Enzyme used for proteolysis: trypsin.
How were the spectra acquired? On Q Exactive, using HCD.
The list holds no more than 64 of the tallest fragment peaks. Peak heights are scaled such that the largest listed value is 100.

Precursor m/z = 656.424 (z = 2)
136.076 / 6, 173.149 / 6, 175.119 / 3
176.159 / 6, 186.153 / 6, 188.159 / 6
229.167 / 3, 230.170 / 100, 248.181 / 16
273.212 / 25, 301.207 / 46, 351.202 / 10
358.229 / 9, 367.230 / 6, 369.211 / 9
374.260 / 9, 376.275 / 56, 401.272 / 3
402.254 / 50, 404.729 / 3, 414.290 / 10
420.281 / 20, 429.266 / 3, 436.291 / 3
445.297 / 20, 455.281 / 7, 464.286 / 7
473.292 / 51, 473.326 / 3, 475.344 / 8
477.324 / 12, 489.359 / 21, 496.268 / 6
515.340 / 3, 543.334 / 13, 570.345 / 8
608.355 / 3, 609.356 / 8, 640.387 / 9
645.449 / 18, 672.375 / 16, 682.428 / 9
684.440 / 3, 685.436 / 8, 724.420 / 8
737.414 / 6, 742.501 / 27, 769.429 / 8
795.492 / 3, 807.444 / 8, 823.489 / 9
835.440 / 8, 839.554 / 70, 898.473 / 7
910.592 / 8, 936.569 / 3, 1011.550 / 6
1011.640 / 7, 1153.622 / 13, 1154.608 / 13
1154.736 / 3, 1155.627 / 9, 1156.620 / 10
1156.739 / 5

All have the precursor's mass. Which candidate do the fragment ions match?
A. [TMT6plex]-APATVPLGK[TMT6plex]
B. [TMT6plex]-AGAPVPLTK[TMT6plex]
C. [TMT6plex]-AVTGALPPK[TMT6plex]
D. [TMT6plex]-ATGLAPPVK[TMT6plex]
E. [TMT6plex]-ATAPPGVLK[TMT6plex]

[TMT6plex]-ATAPPGVLK[TMT6plex], labeled E. Per candidate, the matched b and y ions number 6 for A, 7 for B, 5 for C, 7 for D and 15 for E.

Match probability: 0.99
Peak assignments: 230.170 intact tag, 273.212 a1, 301.207 b1, 351.202 internal-PPGV, 374.260 a2, 376.275 y1, 402.254 b2, 420.281 y6++, 445.297 a3, 455.281 b3-H2O, 464.286 internal-PPGVL, 473.292 b3, 489.359 y2, 570.345 b4, 645.449 y4, 724.420 b6, 742.501 y5, 795.492 a7, 823.489 b7, 839.554 y6, 910.592 y7, 936.569 b8, 1011.640 y8